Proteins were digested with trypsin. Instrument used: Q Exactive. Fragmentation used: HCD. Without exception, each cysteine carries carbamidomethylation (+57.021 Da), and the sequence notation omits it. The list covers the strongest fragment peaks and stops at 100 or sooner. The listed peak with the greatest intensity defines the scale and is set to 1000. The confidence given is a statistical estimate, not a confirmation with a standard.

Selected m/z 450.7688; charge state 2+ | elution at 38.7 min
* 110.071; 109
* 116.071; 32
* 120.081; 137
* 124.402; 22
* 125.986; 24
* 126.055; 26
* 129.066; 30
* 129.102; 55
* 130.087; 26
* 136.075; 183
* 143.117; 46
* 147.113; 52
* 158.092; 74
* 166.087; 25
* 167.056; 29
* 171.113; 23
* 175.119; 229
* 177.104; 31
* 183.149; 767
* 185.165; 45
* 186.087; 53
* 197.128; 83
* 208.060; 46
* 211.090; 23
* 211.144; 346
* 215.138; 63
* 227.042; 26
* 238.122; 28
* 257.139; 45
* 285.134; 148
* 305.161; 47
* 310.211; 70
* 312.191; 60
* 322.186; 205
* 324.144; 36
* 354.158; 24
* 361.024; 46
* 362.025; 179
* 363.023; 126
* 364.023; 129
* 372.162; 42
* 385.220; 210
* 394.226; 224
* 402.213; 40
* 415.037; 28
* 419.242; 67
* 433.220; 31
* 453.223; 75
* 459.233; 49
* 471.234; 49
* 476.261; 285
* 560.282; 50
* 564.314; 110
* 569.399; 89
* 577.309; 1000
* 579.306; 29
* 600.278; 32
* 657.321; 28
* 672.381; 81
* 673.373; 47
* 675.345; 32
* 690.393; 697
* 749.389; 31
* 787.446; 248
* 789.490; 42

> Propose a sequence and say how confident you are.
LPLTGPFR - almost certain, 99%

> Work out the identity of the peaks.
120.08 imm F; 158.09 y1-NH3; 175.12 y1; 183.15 a2; 197.13 internal LT-H2O; 211.14 b2; 215.14 internal LT; 305.16 y2-NH3; 312.19 internal PLT; 322.19 y2; 385.22 y7-H2O++; 394.23 y7++; 402.21 y3-NH3; 419.24 y3; 459.23 y4-NH3; 476.26 y4; 560.28 y5-NH3; 577.31 y5; 672.38 y6-H2O; 690.39 y6; 787.45 y7

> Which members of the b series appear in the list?
b2.

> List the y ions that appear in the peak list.
y1, y2, y3, y4, y5, y6 and y7.

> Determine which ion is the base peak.
m/z 577.309 is assigned as y5, that is, the last 5 residues (TGPFR), charge 1+.